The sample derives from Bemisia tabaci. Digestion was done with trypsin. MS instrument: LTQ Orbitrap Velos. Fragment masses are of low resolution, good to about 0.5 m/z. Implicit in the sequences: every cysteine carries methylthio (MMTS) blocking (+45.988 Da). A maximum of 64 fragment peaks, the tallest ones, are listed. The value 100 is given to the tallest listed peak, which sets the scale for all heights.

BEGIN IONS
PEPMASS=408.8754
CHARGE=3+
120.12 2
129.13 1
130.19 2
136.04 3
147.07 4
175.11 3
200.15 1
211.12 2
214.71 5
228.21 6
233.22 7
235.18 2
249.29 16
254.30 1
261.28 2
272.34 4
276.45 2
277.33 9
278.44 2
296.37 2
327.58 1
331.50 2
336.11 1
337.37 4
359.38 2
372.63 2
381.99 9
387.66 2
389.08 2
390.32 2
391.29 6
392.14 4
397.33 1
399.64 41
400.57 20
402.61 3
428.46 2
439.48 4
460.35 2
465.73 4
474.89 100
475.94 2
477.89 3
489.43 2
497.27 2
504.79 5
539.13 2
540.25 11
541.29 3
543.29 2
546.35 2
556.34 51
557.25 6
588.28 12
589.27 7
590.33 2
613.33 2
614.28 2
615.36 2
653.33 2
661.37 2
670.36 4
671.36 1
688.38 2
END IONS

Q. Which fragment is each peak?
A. y1 +K at 147.07; y7^2 at 381.99; y8^2 +D at 439.48; y9^2 +A at 474.89; y10^2 +Y at 556.34; b2 +IY at 277.33; b10^2 at 540.25; immonium Y at 136.04

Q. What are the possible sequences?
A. IYADGSDEVKK
Certainty: 0.90

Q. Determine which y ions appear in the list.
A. y1, y7, y8, y9 and y10.